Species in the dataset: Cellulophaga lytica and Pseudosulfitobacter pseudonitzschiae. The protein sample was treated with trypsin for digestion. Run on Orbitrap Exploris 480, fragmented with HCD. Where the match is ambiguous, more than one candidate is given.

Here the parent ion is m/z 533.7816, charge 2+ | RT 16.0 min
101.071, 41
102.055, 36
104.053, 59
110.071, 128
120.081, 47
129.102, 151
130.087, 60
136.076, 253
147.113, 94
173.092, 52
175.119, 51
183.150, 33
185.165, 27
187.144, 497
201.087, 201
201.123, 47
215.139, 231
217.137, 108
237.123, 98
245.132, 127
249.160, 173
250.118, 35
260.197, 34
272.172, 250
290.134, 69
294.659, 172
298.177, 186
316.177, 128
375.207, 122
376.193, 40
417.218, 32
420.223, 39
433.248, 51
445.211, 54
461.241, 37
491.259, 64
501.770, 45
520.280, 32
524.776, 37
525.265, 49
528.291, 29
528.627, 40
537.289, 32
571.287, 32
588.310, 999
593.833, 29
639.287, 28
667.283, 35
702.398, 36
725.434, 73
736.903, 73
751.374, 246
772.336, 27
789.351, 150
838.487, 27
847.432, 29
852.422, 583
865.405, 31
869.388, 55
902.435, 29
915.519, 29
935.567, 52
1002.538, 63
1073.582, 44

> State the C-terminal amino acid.
Arginine [R].

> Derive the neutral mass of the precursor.
By the relation M = (m/z − 1.00728) × 2, M is 1065.549 Da.

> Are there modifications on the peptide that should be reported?
Modifications to report: none.

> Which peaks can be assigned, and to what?
- y1, 175.12
- y4, 420.22
- y5, 491.26
- y6, 588.31
- y6 2+, 294.66
- y7, 751.37
- y7 2+, 376.19
- y8, 852.42
- b2, 215.14
- y6-NH3, 571.29
- b3-H2O, 298.18
- b4-H2O, 461.24
- a2, 187.14
- p-H2O 2+, 524.78
- p-NH3 2+, 525.27
- immonium Y, 136.08

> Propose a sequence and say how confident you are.
TLTYPASTGR
Conf.: high, 99%

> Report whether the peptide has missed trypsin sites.
Zero.